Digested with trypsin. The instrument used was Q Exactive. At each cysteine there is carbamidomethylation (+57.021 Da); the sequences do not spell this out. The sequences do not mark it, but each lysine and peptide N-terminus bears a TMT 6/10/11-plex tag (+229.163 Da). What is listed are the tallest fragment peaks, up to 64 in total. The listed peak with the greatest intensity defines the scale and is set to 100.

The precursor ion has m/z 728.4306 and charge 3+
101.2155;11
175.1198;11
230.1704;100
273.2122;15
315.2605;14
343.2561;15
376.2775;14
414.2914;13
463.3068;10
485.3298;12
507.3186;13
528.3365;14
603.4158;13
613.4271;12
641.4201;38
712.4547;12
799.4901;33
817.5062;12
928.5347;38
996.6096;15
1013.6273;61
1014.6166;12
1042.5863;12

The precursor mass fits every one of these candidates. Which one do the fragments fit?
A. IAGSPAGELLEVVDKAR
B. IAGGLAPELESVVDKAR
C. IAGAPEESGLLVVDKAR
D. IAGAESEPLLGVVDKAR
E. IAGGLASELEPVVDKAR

E, sequence IAGGLASELEPVVDKAR.

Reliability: very high, 99%
Peak labels: 175.1198: y1+, 230.1704: cleaved tag, 315.2605: a1+, 343.2561: b1+, 414.2914: b2+, 507.3186: y7++, 528.3365: b4+, 603.4158: y3+, 613.4271: a5+, 641.4201: b5+, 712.4547: b6+, 799.4901: b7+, 817.5062: y5+, 928.5347: b8+, 996.6096: y7-NH3+, 1013.6273: y7+